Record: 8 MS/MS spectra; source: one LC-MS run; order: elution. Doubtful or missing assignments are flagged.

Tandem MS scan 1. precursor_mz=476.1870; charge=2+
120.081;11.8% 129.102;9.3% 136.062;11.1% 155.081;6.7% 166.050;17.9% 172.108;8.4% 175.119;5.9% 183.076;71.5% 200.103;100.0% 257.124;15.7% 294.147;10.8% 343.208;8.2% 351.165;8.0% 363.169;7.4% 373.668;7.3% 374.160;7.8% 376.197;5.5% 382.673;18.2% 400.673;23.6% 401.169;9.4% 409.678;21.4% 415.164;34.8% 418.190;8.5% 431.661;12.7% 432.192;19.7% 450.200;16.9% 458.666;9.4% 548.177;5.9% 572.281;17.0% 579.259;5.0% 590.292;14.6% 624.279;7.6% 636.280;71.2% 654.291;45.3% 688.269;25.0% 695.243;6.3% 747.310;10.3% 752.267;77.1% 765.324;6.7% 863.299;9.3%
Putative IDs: {"AQGFSS(+79.97)M(+15.99)K": "90%", "AQGFS(+79.97)SM(+15.99)K": "5%"}
Calculated mass: 950.3569 Da
Error: +2.7 ppm
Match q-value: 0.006
Protein's organism: Pseudomonas aeruginosa
Fragment annotation under the best match: {"b2": 200.10, "y6": 752.27, "b2-NH3": 183.08, "y6-H3PO4": 654.29, "y6-CH4SO": 688.27, "y4-H3PO4": 450.20, "b3": 257.12, "y7-H2O^2+": 431.66, "imm. F": 120.08, "y2": 294.15, "y1-H2O": 129.10, "y7-NH3": 863.30, "a2": 172.11, "y3-H3PO4": 363.17, "y5": 695.24, "y4": 548.18}

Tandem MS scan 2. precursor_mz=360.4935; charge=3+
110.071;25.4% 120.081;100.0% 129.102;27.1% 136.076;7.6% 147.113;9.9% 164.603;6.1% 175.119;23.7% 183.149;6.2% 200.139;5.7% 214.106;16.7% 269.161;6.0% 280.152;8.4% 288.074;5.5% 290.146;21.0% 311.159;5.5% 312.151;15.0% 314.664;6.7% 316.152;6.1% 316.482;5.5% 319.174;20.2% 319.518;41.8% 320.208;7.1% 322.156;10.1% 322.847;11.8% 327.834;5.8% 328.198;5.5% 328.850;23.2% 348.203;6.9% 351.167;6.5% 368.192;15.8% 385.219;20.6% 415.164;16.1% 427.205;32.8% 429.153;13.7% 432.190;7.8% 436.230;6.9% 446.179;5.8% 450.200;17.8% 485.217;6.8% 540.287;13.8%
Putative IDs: {"KAQGFSS(+79.97)M(+15.99)K": "65%", "KAQGFS(+79.97)SM(+15.99)K": "35%"}
Protein's organism: Pseudomonas aeruginosa
Fragment annotation under the best match: {"imm. F": 120.08, "y1-H2O": 129.10, "b4": 385.22, "y4-H3PO4": 450.20, "b4-NH3": 368.19, "y1": 147.11, "b3^2+": 164.60, "parent-H3PO4^3+": 327.83, "b2": 200.14, "b3": 328.20}

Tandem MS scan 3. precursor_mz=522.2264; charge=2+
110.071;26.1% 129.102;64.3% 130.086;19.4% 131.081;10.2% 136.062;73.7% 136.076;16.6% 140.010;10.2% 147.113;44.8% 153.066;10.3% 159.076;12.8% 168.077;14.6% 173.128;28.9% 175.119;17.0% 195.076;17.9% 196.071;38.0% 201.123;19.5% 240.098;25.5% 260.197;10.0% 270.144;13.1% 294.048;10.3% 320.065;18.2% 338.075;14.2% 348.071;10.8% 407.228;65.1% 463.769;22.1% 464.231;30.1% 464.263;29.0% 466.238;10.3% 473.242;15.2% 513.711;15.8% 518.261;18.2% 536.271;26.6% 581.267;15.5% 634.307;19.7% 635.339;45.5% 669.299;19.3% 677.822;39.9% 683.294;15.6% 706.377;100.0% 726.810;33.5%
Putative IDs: {"(+42.01)-NT(+79.97)AVEPYK": "90%"}
Calculated mass: 1042.4372 Da
Error: +1.0 ppm
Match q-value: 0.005
Protein's organism: Pseudomonas aeruginosa
Fragment annotation: {"y6": 706.38, "y3": 407.23, "y1-H2O": 129.10, "y5": 635.34, "y1": 147.11, "y4": 536.27, "b2-H3PO4": 240.10, "y1-NH3": 130.09, "y4-H2O": 518.26, "b2-H2O": 320.07, "imm. Y": 136.08, "parent-NH3^2+": 513.71, "b2": 338.08}

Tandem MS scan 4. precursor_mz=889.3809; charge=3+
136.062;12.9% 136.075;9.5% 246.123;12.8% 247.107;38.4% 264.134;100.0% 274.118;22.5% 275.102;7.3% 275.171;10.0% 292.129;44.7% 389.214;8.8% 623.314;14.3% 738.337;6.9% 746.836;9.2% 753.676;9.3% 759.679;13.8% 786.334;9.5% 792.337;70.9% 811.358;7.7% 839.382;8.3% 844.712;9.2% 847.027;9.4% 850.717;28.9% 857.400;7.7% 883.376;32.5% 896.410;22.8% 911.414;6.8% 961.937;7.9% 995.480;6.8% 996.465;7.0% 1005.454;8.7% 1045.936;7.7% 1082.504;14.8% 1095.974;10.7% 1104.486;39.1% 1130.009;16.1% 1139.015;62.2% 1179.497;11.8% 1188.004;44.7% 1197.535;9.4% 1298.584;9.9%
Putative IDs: {"QYPST(+79.97)STTVEGHTDSVGTDAYNQK": "60%", "QYPSTS(+79.97)TTVEGHTDSVGTDAYNQK": "20%", "QYPS(+79.97)TSTTVEGHTDSVGTDAYNQK": "15%"}
Protein's organism: Pseudomonas aeruginosa
Fragment annotation under the best match: {"a2": 264.13, "y22^3+": 792.34, "y22-H3PO4^2+": 1139.02, "b2": 292.13, "y22^2+": 1188.00, "parent-H2O^3+": 883.38, "y8": 896.41, "b2-H2O": 274.12, "y10": 1082.50, "y5": 623.31, "y22-NH3^2+": 1179.50, "y2": 275.17, "y12": 1298.58, "imm. Y": 136.08, "y11": 1197.54, "y14^2+": 746.84, "y3": 389.21, "y19^2+": 1005.45, "y7": 839.38, "y18^2+": 961.94, "y15^2+": 811.36, "b2-NH3": 275.10, "y6": 738.34, "y17^2+": 911.41, "y9": 995.48}

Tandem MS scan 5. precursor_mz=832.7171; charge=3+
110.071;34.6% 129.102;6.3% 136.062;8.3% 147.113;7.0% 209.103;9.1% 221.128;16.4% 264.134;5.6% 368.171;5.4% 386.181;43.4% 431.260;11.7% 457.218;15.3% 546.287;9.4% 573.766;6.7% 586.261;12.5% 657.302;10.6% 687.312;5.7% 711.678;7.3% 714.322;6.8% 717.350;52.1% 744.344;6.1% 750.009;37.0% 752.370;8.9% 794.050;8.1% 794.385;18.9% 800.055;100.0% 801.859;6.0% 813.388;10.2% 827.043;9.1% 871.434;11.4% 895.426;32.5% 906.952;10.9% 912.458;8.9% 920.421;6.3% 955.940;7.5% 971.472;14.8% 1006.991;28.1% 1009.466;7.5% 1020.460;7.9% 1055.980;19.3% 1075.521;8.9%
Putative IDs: {"TFHAEAGVVIS(+79.97)ASHNPHDDNGIK": "70%", "TFHAEAGVVISAS(+79.97)HNPHDDNGIK": "30%"}
Protein's organism: Pseudomonas aeruginosa
Fragment annotation under the best match: {"parent-H3PO4^3+": 800.06, "b3": 386.18, "y21^3+": 750.01, "imm. H": 110.07, "y8": 895.43, "y20-H3PO4^2+": 1006.99, "y20^2+": 1055.98, "a2": 221.13, "b4": 457.22, "y19-H3PO4^2+": 971.47, "b5": 586.26, "y4": 431.26, "y17-H3PO4^2+": 871.43, "y18-H3PO4^2+": 906.95, "b6": 657.30, "b8": 813.39, "y5": 546.29, "internal HA": 209.10, "parent-NH3^3+": 827.04, "b15-H3PO4^2+": 752.37, "b9": 912.46, "y21-H3PO4^2+": 1075.52, "y19^2+": 1020.46, "y9": 1009.47, "y18^2+": 955.94, "y1": 147.11, "b7": 714.32, "y10^2+": 573.77, "y1-H2O": 129.10, "y17^2+": 920.42, "y13-H3PO4^2+": 687.31, "b3-H2O": 368.17}

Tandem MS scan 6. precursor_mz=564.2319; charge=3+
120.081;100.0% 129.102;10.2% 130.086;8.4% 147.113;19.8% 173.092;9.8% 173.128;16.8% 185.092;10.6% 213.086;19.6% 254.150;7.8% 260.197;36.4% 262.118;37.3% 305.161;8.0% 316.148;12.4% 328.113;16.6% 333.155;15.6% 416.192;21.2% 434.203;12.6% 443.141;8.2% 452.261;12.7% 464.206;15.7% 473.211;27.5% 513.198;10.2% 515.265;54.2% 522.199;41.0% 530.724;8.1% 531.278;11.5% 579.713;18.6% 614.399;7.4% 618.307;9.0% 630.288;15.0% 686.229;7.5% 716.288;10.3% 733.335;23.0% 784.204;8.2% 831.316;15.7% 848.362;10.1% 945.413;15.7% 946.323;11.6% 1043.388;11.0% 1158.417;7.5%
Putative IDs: {"GGFATVDPDDSS(+79.97)SDIK": "50%", "GGFATVDPDDSSS(+79.97)DIK": "40%", "GGFATVDPDDS(+79.97)SSDIK": "10%"}
Protein's organism: Pseudomonas aeruginosa
Fragment annotation under the best match: {"imm. F": 120.08, "b6-H2O": 515.27, "y9^2+": 522.20, "b3": 262.12, "y2": 260.20, "y9-H3PO4^2+": 473.21, "y7-H3PO4": 733.34, "b5-H2O": 416.19, "y1": 147.11, "internal DP": 213.09, "y10^2+": 579.71, "internal DPD": 328.11, "y7": 831.32, "y9-H3PO4": 945.41, "b4": 333.16, "b7-H2O": 630.29, "b5": 434.20, "internal TVD": 316.15, "y5-H3PO4": 531.28, "y9": 1043.39, "internal DP-CO": 185.09, "y6": 716.29, "y1-H2O": 129.10, "y9-H2O^2+": 513.20, "y8-H3PO4": 848.36, "internal AT": 173.09, "y6-H3PO4": 618.31, "y1-NH3": 130.09, "internal DPDD": 443.14, "y10-H3PO4^2+": 530.72, "a4": 305.16, "y10": 1158.42}

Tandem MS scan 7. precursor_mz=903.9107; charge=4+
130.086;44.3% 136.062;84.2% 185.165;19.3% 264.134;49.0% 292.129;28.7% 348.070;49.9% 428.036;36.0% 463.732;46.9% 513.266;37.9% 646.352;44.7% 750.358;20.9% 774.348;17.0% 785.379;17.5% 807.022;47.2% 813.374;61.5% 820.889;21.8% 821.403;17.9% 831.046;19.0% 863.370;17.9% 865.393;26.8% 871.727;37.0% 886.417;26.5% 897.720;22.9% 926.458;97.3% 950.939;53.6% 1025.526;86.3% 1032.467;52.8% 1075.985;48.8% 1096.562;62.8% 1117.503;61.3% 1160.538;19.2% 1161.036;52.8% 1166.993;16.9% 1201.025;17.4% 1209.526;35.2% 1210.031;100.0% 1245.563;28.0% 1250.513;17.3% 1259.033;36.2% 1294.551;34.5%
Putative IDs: {"LRDDSPELVAGQT(+79.97)SYEMATVEHEEAQPVSSTR": "70%", "LRDDSPELVAGQTS(+79.97)YEMATVEHEEAQPVSSTR": "20%"}
Protein's organism: Pseudomonas aeruginosa
Fragment annotation under the best match: {"b8": 926.46, "b9": 1025.53, "b10": 1096.56, "b7": 813.37, "y20-H3PO4^2+": 1117.50, "y17^2+": 950.94, "y18^2+": 1032.47, "y19^2+": 1075.99, "b8^2+": 463.73, "y6": 646.35, "b9^2+": 513.27, "y22^2+": 1259.03, "y23^2+": 1294.55, "y23-H3PO4^2+": 1245.56, "y16^2+": 886.42, "y15^2+": 820.89, "y23^3+": 863.37, "y14^2+": 785.38, "y22-NH3^2+": 1250.51}

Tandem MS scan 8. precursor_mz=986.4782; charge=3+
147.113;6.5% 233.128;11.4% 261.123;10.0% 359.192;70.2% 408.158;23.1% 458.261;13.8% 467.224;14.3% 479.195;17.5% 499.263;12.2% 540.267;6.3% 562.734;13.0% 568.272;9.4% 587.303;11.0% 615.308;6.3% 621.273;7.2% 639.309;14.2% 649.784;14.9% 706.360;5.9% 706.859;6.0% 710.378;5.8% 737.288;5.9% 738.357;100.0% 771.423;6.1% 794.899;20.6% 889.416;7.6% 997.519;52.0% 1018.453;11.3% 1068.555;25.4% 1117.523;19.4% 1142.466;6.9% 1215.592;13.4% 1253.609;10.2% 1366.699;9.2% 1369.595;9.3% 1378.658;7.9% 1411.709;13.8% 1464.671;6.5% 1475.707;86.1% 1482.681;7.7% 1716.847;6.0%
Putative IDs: {"GGSS(+79.97)TLTASQTAVGALPYM(+15.99)APEAIEVPDK": "30%", "GGSST(+79.97)LTASQTAVGALPYM(+15.99)APEAIEVPDK": "25%", "GGS(+79.97)STLTASQTAVGALPYM(+15.99)APEAIEVPDK": "20%", "GGSSTLT(+79.97)ASQTAVGALPYM(+15.99)APEAIEVPDK": "5%"}
Protein's organism: Pseudomonas aeruginosa
Fragment annotation under the best match: {"y13^2+": 738.36, "y13": 1475.71, "y3": 359.19, "y9": 997.52, "y10": 1068.56, "internal PYM(+15.99)": 408.16, "y14^2+": 794.90, "internal PYM(+15.99)A": 479.20, "y13-CH4SO": 1411.71, "y4": 458.26, "y11": 1215.59, "y9^2+": 499.26, "internal PY-CO": 233.13, "y5": 587.30, "internal PY": 261.12, "b15": 1369.60, "y12": 1378.66, "b16": 1482.68, "b12": 1142.47, "y1": 147.11, "b16-H2O": 1464.67, "internal PEAIE": 540.27, "y7": 771.42, "y16": 1716.85, "y13-CH4SO^2+ 13C": 706.86, "b8-H2O": 737.29, "y13-CH4SO^2+": 706.36}

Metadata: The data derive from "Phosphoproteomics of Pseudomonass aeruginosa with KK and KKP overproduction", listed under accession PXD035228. Species of origin: Pseudomonas aeruginosa PAO1. Experimental condition: strain: PAO1; genotype: overexpression of pfkA-pfkB-pfpC (KKP) from pHERD20T; treatment: L-arabinose induction; medium: LB with ampicillin. The digest was prepared with trypsin. Mass spectrometer Q Exactive HF, fragmentation HCD.